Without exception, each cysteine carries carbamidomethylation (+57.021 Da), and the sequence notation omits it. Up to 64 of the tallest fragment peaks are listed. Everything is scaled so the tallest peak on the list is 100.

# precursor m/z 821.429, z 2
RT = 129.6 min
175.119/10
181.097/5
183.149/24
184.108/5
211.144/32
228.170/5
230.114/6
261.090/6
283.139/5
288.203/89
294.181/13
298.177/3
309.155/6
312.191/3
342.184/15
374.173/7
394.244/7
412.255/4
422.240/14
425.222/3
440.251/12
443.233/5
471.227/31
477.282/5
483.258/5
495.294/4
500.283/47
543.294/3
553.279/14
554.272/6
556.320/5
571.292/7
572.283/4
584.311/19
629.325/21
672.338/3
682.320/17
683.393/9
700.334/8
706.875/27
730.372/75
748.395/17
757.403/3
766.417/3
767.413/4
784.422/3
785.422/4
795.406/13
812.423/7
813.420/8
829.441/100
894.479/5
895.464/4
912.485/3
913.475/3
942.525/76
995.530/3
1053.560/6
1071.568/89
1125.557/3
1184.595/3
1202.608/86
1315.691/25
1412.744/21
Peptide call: AGTPLMEIVTEPDIR, very strong, 99%
Mods: none | Formula: C71H120N18O24S | Calculated monoisotopic mass: 1640.8444 Da | Share of listed intensity explained: 92% | Cleavages seen: 12 of 14 | From protein: Aspartyl/glutamyl-tRNA(Asn/Gln) amidotransferase subunit B (gatB, O66766) | Precursor neutral mass: 1640.843 Da
Fragment matches: 175.119 = y1; 183.149 = int(PL-CO); 211.144 = int(PL); 230.114 = b3; 261.090 = int(ME); 288.203 = y2; 294.181 = int(TPL-H2O); 309.155 = b4-H2O; 312.191 = int(TPL); 342.184 = int(PLM); 374.173 = int(LME); 412.255 = a5; 422.240 = b5-H2O; 440.251 = b5; 443.233 = int(TPLM); 471.227 = int(PLME); 483.258 = y4-NH3; 500.283 = y4; 543.294 = a6; 553.279 = b6-H2O; 571.292 = b6; 584.311 = int(PLMEI); 629.325 = y5; 672.338 = a7; 682.320 = b7-H2O; 700.334 = b7; 706.875 = y12++; 730.372 = y6; 748.395 = y13-H2O++; 757.403 = y13++; 785.422 = a8; 795.406 = b8-H2O; 812.423 = precursor-H2O++; 813.420 = b8; 829.441 = y7; 894.479 = b9-H2O; 912.485 = b9; 942.525 = y8; 995.530 = b10-H2O; 1053.560 = y9-H2O; 1071.568 = y9; 1184.595 = y10-H2O; 1202.608 = y10; 1315.691 = y11; 1412.744 = y12

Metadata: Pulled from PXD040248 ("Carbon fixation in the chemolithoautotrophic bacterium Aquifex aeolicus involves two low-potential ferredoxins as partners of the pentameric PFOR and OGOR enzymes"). Species of origin: Aquifex aeolicus. The sample: strain: VF5; material: cells; medium: SME mineral medium with thiosulfate under H2/CO2; time: late exponential phase; extract: total protein extract (5% SDS), S-Trap digestion. The peptides come from proteins digested with trypsin. Acquired on Q Exactive with HCD.